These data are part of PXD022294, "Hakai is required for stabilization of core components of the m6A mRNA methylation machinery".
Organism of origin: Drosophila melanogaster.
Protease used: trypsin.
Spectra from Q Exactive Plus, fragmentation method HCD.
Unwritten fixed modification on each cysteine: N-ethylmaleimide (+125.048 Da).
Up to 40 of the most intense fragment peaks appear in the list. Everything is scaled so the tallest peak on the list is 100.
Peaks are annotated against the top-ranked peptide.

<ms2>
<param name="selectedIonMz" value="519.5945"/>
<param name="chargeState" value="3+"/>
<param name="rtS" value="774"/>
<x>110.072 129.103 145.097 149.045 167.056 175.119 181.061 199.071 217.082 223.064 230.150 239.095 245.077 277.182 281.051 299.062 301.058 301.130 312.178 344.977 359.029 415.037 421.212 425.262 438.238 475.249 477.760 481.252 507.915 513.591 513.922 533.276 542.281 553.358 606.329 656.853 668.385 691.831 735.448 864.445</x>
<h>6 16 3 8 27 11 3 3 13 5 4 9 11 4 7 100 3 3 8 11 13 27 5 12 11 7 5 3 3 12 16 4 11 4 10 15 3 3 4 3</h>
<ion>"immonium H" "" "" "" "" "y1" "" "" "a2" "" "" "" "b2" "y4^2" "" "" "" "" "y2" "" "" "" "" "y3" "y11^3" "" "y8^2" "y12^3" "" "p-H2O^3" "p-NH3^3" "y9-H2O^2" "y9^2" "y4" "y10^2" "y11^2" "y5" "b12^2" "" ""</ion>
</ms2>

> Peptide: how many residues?
Its length is 13 residues.

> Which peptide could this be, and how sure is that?
DETKETANDKIHR - firm